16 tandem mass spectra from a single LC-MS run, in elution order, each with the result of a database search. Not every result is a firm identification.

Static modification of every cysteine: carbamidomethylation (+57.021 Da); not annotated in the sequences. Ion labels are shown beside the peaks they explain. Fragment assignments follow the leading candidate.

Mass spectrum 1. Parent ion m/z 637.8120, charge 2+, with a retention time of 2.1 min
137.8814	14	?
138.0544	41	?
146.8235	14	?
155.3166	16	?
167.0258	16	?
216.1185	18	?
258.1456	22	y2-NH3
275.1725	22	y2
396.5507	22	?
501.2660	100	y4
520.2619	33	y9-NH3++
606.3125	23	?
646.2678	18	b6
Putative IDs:
1. AM(+15.99)QNNAKPEQK (confidence 0.60)

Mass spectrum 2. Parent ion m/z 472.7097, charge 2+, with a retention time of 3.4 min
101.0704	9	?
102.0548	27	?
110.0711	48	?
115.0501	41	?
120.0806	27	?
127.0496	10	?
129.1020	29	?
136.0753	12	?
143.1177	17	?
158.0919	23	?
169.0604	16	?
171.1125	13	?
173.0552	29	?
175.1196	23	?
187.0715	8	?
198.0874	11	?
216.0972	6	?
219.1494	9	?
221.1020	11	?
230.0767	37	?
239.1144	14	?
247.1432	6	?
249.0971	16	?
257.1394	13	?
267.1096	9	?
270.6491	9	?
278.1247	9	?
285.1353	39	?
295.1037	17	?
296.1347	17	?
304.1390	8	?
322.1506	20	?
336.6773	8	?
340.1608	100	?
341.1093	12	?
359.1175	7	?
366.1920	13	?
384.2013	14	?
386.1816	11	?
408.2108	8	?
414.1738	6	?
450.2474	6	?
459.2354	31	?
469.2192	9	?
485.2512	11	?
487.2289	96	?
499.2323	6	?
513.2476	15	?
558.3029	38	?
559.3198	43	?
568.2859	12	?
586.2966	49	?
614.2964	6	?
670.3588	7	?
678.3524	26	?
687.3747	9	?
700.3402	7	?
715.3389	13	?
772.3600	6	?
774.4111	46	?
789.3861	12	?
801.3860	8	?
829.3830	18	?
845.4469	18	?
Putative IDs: unidentified

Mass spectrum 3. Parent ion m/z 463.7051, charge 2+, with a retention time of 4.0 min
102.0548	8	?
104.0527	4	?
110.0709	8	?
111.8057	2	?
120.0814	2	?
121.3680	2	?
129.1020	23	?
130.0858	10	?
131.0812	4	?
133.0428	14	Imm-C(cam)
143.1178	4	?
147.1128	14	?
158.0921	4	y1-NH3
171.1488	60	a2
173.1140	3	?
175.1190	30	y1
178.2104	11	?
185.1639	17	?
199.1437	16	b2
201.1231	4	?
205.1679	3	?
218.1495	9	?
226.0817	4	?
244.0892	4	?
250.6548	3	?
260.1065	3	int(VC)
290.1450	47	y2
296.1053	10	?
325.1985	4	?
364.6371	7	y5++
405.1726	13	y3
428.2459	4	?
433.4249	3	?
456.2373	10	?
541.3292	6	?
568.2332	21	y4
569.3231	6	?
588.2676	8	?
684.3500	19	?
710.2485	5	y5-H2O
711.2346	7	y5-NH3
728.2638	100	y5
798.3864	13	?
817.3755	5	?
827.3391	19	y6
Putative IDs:
1. VVCYDDR (confidence 0.99)
Backbone bonds with an ion: 6 of 6
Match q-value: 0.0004

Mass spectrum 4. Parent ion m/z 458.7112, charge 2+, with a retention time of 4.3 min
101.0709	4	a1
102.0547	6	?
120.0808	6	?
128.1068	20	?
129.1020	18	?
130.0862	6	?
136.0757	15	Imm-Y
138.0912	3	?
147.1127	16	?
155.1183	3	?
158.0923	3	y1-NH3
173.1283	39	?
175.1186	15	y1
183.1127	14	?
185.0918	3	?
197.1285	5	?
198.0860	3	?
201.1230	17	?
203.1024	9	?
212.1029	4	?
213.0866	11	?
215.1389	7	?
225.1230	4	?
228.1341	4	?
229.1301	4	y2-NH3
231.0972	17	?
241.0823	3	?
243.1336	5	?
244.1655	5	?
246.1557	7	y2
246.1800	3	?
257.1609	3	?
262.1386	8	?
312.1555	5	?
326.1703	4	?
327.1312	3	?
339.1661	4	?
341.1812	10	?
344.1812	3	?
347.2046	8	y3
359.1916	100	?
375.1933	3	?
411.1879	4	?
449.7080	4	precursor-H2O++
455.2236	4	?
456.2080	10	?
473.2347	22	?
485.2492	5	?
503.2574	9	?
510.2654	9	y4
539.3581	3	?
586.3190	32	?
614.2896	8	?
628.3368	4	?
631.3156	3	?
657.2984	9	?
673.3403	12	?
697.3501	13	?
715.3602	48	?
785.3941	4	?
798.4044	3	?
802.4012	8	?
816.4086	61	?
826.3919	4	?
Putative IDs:
1. QDYYTAR (confidence 0.90)
Backbone bonds with an ion: 4 of 6
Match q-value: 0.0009

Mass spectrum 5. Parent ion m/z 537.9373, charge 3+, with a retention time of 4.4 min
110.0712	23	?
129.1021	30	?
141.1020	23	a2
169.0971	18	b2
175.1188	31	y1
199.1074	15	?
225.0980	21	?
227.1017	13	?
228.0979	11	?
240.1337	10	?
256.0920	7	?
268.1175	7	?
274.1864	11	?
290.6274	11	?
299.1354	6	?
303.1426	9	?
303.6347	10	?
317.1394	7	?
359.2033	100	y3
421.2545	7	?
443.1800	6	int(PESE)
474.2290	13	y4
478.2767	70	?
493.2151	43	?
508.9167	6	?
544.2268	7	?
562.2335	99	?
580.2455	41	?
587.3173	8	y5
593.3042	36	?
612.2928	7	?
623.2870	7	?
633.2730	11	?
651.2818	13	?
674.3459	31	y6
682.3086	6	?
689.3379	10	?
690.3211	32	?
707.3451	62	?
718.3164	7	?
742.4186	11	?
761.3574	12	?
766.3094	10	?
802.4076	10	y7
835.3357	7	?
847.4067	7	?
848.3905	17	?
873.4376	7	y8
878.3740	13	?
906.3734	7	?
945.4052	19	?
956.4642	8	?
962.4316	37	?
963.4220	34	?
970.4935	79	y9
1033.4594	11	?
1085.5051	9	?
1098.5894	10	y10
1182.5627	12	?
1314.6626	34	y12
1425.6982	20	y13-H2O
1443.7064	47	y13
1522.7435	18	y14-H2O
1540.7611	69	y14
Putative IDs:
1. APESEKPAQSLDPSR (confidence 0.99)
Backbone bonds with an ion: 12 of 14
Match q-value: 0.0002

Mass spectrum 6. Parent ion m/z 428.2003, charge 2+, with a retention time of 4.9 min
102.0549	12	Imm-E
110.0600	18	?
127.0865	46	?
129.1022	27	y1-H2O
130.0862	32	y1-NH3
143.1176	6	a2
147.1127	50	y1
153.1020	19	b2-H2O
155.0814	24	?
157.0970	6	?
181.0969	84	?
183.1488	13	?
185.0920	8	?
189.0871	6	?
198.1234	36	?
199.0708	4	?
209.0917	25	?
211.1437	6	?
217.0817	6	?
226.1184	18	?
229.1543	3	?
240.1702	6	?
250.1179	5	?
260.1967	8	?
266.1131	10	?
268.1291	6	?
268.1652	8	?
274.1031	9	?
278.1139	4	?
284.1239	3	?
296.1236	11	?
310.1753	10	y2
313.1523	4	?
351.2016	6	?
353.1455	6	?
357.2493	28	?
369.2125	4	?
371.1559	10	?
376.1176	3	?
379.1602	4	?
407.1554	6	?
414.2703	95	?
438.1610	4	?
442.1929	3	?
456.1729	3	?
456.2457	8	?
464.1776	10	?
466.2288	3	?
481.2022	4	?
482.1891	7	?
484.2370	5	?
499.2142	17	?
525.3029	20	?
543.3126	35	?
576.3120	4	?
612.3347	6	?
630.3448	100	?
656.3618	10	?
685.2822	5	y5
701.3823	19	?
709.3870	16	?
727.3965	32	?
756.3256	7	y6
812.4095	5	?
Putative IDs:
1. VAMEDYK (confidence 0.70)

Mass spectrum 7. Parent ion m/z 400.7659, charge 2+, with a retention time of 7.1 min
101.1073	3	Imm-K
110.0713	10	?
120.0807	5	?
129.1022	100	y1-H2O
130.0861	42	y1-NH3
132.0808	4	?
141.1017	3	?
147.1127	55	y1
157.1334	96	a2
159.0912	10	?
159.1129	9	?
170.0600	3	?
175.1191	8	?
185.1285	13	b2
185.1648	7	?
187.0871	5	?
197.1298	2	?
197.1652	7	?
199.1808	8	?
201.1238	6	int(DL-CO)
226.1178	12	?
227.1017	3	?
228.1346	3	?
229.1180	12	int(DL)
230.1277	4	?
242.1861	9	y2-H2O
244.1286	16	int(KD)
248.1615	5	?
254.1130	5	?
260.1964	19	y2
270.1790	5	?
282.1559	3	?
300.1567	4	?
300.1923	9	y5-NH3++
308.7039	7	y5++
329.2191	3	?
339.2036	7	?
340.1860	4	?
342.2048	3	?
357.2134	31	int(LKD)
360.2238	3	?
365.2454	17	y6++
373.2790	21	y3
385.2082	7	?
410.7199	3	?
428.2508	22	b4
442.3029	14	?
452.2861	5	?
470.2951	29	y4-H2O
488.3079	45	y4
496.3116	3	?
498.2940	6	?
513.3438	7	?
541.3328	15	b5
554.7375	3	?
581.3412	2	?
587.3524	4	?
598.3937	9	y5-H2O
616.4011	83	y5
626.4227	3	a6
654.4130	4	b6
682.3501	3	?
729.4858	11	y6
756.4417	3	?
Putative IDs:
1. ALKDLLK (confidence 0.90)
Backbone bonds with an ion: 6 of 6
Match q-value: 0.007

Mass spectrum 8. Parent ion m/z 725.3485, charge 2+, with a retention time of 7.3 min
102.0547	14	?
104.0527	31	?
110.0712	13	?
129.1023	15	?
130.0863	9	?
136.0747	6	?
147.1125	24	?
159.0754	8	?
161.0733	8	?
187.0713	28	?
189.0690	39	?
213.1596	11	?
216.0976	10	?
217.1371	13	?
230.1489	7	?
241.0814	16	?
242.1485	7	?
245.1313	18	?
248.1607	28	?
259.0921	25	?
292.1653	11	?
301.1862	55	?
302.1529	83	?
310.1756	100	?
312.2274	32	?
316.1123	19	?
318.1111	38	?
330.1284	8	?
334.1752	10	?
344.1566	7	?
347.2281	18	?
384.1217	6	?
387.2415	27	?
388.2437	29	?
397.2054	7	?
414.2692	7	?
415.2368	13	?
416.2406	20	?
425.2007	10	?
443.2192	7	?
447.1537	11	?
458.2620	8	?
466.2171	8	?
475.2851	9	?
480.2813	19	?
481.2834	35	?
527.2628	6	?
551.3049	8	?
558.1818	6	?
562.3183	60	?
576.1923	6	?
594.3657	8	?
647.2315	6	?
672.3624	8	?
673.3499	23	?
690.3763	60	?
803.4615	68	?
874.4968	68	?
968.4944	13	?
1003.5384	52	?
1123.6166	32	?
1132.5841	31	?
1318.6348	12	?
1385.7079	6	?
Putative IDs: unassigned

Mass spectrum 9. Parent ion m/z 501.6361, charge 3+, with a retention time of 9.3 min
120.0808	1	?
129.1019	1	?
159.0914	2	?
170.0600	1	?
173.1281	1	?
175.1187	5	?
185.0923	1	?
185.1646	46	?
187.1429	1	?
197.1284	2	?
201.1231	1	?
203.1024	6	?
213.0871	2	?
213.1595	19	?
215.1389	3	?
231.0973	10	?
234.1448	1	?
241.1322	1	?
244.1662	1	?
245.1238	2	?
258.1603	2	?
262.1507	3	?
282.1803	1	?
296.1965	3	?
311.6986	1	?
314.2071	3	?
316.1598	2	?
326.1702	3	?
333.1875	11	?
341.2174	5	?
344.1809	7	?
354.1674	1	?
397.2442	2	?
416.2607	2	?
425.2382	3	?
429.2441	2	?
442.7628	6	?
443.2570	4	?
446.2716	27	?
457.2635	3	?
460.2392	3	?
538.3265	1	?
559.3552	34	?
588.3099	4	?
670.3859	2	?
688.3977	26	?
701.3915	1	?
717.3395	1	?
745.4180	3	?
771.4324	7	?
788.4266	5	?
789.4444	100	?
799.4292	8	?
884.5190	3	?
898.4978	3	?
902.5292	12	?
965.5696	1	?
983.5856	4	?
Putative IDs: no peptide assigned

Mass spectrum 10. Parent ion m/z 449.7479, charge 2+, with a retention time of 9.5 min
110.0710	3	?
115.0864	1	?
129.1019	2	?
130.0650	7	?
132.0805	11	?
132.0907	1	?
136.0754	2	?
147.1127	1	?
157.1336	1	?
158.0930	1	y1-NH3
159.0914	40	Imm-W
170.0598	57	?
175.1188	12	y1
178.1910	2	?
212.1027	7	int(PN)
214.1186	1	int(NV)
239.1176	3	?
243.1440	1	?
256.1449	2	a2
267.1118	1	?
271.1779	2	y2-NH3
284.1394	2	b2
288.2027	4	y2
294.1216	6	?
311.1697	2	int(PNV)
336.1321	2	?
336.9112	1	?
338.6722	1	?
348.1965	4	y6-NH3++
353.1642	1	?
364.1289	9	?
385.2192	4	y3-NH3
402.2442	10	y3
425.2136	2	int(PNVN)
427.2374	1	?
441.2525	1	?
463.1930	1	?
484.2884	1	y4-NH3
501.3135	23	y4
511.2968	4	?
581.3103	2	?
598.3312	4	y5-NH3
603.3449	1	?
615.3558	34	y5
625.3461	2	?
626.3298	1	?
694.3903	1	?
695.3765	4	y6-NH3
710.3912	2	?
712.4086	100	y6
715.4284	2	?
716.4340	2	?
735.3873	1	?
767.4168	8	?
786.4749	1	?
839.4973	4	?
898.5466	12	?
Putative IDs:
1. WPNVNLR (confidence 0.99)
Backbone bonds with an ion: 6 of 6
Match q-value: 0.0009

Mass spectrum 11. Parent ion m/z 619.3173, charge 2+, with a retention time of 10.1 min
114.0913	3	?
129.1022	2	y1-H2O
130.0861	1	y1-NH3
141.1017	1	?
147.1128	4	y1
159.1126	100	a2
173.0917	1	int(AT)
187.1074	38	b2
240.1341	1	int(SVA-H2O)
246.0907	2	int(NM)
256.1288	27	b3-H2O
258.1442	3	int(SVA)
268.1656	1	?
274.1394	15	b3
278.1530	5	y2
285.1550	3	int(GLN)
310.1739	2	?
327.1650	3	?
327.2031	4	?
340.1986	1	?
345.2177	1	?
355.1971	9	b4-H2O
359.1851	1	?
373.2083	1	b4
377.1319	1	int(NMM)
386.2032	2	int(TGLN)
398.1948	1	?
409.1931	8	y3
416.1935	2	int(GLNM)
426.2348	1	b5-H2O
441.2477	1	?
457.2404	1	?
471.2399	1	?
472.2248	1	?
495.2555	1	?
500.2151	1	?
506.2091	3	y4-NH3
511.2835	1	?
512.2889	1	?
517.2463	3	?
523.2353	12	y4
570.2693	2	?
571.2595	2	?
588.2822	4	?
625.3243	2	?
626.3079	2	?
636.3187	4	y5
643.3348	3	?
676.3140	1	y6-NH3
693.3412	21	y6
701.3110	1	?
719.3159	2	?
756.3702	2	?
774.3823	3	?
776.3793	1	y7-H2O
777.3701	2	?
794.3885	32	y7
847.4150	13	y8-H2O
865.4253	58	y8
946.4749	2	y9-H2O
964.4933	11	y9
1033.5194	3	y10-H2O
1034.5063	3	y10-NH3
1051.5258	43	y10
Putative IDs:
1. SVSVATGLNMMK (confidence 0.99)
Backbone bonds with an ion: 10 of 11
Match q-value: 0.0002

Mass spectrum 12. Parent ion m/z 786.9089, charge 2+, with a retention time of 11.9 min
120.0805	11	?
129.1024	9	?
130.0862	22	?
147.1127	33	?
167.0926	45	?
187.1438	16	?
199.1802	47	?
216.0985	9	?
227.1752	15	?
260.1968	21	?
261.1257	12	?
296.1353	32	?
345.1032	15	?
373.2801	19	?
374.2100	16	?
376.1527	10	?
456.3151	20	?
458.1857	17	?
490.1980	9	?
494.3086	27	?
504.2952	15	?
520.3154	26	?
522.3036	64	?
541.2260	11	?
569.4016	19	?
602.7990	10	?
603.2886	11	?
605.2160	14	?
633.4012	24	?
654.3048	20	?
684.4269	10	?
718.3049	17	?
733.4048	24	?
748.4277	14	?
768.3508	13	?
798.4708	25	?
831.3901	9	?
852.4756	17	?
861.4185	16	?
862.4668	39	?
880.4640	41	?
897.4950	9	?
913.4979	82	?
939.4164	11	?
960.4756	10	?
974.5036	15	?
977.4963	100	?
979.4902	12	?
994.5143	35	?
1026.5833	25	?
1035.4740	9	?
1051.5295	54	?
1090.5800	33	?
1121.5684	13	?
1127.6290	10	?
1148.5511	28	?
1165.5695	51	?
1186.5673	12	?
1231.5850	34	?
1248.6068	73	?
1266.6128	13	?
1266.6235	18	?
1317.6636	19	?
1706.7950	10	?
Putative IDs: none found

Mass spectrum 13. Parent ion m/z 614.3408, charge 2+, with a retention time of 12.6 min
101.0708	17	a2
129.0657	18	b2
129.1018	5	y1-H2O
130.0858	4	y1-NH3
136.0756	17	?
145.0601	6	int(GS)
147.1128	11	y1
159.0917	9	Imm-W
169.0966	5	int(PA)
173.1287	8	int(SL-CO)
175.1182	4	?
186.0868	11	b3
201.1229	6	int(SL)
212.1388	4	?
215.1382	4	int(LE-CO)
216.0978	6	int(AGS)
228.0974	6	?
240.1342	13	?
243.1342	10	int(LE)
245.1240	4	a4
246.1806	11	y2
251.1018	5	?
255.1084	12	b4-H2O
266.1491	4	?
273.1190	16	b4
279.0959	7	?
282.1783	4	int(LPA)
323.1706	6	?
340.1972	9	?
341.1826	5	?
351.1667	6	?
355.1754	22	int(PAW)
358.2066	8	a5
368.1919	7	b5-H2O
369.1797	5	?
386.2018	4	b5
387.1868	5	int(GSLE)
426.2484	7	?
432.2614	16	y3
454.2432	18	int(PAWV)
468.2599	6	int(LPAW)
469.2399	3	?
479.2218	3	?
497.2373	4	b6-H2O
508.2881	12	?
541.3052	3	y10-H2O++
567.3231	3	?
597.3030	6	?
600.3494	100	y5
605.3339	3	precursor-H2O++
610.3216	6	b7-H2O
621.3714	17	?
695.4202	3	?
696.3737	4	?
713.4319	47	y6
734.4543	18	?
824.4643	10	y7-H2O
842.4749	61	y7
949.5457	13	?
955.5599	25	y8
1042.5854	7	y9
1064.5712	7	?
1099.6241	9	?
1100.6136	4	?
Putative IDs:
1. GAGSLELPAWVK (confidence 0.99)
Backbone bonds with an ion: 9 of 11
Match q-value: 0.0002

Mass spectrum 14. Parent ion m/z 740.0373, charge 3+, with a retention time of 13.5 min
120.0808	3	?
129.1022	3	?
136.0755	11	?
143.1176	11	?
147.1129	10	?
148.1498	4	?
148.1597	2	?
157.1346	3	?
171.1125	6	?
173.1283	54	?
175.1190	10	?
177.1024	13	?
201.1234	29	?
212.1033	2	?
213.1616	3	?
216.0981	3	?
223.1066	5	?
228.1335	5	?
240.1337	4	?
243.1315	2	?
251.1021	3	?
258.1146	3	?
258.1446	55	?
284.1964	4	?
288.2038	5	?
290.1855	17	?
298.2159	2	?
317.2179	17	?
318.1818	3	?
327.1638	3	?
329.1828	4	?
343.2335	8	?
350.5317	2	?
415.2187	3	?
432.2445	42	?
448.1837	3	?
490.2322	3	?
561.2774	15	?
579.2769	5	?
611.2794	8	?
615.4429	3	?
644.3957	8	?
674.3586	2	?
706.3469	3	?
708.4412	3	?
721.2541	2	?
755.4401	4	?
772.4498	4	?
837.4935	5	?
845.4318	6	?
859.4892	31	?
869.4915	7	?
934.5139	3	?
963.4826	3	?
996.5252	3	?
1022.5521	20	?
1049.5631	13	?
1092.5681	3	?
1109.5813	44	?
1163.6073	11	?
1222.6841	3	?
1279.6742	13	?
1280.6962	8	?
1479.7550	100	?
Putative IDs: no reliable match

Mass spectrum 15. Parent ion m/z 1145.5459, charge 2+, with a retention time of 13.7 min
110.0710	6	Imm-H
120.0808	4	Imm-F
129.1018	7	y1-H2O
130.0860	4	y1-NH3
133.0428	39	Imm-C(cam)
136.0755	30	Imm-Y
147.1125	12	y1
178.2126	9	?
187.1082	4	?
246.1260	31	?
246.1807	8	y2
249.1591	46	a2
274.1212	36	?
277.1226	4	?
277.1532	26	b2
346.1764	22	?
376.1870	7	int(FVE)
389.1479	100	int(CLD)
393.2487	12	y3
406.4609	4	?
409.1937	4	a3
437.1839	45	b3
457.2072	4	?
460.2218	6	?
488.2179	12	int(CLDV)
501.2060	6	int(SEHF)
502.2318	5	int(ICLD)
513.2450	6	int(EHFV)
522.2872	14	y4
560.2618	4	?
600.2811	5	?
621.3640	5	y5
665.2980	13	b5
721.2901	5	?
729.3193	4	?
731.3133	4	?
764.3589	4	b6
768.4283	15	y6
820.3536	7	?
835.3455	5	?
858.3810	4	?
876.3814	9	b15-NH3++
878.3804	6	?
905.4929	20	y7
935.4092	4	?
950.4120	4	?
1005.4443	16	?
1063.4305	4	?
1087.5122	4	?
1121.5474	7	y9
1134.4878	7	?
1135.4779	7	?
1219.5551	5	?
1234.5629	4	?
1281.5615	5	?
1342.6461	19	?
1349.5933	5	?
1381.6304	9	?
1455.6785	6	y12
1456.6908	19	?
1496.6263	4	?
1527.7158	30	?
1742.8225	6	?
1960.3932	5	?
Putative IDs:
1. YICLDVANGYSEHFVEFVK (confidence 0.99)
Backbone bonds with an ion: 13 of 18
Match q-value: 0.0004

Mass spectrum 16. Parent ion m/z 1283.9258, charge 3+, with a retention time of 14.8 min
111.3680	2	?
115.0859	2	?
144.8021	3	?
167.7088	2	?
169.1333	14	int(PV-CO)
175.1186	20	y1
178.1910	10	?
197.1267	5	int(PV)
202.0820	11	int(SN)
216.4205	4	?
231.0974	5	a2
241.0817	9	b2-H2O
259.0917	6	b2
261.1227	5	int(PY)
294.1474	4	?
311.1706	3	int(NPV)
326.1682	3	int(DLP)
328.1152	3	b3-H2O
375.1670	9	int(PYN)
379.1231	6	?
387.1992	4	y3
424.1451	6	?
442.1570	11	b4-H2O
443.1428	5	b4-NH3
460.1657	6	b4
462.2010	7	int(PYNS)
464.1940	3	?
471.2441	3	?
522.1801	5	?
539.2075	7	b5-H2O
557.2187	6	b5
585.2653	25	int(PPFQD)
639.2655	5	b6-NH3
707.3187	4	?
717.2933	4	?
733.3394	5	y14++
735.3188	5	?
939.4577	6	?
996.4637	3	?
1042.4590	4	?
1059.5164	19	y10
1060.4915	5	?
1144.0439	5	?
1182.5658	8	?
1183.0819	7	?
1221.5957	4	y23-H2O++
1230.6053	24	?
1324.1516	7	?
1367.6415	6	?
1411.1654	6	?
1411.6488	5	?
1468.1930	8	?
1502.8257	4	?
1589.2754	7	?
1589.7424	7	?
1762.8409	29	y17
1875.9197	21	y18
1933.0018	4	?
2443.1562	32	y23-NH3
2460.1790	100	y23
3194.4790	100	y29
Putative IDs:
1. EESNPVPYNSSWPPFQDLPLSSSMTPASSSSRPDR (confidence 0.90)
Backbone bonds with an ion: 11 of 34
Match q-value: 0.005

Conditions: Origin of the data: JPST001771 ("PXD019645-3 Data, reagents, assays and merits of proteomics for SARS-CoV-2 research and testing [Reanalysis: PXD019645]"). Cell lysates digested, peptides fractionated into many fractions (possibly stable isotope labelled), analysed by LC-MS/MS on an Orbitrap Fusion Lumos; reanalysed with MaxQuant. Peptides were generated by digestion with trypsin. Which instrument? Orbitrap Fusion Lumos.